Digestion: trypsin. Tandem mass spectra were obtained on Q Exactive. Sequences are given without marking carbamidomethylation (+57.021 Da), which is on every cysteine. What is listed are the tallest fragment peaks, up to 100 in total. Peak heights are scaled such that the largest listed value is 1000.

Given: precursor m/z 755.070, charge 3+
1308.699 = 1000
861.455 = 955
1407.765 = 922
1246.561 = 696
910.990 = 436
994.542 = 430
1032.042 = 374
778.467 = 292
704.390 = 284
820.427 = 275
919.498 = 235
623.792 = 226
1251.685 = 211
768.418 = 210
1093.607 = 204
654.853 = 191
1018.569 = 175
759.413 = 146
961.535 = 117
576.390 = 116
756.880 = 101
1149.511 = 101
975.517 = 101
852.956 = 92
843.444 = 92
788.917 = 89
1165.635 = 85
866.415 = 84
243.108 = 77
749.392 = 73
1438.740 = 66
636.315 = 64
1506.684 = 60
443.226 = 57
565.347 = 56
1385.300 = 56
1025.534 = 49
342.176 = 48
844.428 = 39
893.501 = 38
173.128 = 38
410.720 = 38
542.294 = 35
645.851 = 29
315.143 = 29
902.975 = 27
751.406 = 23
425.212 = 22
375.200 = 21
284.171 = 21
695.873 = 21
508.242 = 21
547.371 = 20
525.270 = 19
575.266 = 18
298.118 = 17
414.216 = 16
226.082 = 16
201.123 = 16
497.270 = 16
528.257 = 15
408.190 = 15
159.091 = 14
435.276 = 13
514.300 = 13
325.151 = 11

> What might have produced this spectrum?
{"TVNQVWQVGSAVTDGRPAIHK": "99%"}

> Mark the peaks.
{"159.091": "imm(W)", "173.128": "a(2)", "201.123": "b(2)", "243.108": "internal-NQ", "284.171": "y(2)", "315.143": "internal-WQ", "342.176": "internal-VNQ", "414.216": "internal-QVW", "425.212": "b(4)-H2O", "443.226": "b(4)", "514.300": "a(5)", "525.270": "b(5)-NH3", "528.257": "internal-NQVW", "542.294": "b(5)", "565.347": "y(5)", "645.851": "y(13)-H2O²⁺", "654.853": "y(13)²⁺", "695.873": "y(14)-NH3²⁺", "704.390": "y(14)²⁺", "749.392": "precursor-NH3³⁺", "759.413": "y(15)-H2O²⁺", "768.418": "y(15)²⁺", "778.467": "y(7)", "861.455": "y(16)²⁺", "893.501": "y(8)", "910.990": "y(17)²⁺", "994.542": "y(9)", "1032.042": "y(19)²⁺", "1093.607": "y(10)", "1251.685": "y(12)", "1308.699": "y(13)", "1407.765": "y(14)"}

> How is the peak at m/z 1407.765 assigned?
That's y(14) at m/z 1407.765, in other words the last 14 residues (VGSAVTDGRPAIHK), charge 1+.

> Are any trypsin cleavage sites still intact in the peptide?
It has none.